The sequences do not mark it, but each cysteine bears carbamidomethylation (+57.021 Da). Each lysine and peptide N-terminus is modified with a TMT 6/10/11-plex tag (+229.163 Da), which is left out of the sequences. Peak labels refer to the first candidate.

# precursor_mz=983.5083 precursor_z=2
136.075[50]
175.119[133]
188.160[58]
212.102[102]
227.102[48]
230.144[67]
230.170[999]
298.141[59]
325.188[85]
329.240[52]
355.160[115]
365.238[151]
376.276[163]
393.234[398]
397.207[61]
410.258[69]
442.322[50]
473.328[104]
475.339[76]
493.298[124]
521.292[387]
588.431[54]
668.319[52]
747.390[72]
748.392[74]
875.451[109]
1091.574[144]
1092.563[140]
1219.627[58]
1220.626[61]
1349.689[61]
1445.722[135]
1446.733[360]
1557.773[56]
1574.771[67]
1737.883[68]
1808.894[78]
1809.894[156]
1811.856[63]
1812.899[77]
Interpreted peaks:
175.119	y(1)
668.319	y(5)
1091.574	y(9)
1219.627	y(10)
1445.722	y(12)
393.234	b(1)
521.292	b(2)
747.390	b(4)
875.451	b(5)
365.238	a(1)
493.298	a(2)
325.188	PNL internal
355.160	QPE internal
136.075	immonium Y
230.170	cleaved tag
1220.626	y(10) M+1
Peptide matches:
  YQPEQPNLVYQMAR (confidence 90%)
Modifications: only the fixed ones
Molecular formula: C85[13C]4H137N22[15N]O25S
Precursor mass error: +2.0 ppm
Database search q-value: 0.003
Species: Mus musculus
Measured neutral mass: 1965.002 Da
Residues the ladder does not order: P3-E4, P6-V9, Y10-A13

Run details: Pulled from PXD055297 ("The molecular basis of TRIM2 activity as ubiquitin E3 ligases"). Species in the dataset: Homo sapiens and Mus musculus. Protein digestion was performed with trypsin. Fragmentation technique: HCD.